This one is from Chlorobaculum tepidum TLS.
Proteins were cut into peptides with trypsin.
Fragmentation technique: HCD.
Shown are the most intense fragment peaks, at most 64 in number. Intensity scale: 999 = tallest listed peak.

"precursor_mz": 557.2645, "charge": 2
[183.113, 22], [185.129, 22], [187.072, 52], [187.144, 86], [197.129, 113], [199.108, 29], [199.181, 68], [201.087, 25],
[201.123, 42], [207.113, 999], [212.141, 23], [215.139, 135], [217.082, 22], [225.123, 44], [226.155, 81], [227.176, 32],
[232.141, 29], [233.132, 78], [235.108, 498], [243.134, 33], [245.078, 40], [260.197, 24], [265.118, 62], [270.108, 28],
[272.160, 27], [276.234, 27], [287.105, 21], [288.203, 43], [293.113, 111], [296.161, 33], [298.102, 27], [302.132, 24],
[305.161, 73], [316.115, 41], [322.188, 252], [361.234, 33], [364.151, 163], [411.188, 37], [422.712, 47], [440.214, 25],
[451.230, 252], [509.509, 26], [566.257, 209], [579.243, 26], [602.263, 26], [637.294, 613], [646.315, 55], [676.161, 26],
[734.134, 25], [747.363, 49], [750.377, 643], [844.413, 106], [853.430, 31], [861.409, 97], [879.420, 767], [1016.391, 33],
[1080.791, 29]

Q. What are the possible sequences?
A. AYEIADEFR
Estimated confidence: 99%

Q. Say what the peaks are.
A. internal IA = 185.13 | internal AD = 187.07 | a2 = 207.11 | internal EI-CO = 215.14 | internal DE-CO = 217.08 | internal EI-H2O = 225.12 | b2 = 235.11 | internal EI = 243.13 | internal DE = 245.08 | internal YE-CO = 265.12 | internal YE = 293.11 | internal ADE-H2O = 298.10 | y2-NH3 = 305.16 | internal ADE = 316.12 | y2 = 322.19 | b3 = 364.15 | y7++ = 440.21 | y3 = 451.23 | y4 = 566.26 | y5 = 637.29 | y6 = 750.38 | y7-H2O = 861.41 | y7 = 879.42

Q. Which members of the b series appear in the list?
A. b2 and b3.

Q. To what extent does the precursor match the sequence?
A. Theory gives m/z 557.2642; the error is then +0.5 ppm.